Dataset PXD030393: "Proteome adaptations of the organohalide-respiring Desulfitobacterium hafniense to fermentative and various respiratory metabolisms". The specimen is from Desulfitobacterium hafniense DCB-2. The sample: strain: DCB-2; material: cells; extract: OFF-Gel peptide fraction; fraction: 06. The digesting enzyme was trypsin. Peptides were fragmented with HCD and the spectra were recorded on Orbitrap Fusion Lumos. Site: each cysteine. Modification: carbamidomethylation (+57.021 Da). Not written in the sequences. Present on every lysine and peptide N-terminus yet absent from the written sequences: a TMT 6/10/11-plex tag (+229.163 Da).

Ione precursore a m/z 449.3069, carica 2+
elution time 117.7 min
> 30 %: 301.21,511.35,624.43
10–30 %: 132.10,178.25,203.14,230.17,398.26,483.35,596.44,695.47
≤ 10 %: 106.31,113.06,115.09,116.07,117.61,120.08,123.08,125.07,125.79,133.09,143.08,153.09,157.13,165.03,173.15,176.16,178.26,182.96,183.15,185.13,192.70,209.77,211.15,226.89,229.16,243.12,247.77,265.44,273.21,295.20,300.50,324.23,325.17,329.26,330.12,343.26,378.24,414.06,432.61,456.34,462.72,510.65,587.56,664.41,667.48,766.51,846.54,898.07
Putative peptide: APLLAAL (confidence 0.98)
Elemental formula: C40[13C]4H77N8[15N]O10
Monoisotopic mass: 896.5898 Da
Bonds covered: 6 of 6
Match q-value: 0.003
Order taken from the database: none
Identified fragments: b3 (511.35); b4 (624.43); b1 (301.21); a3 (483.35); y1 (132.10); b5 (695.47); whole tag (230.17); y2 (203.14); a4 (596.44); b2 (398.26); a1 (273.21); int. AA (143.08); int. PL (211.15); int. AA-CO (115.09); a5 (667.48); int. PLL (324.23); int. PL-CO (183.15); y2-H2O (185.13); b6 (766.51)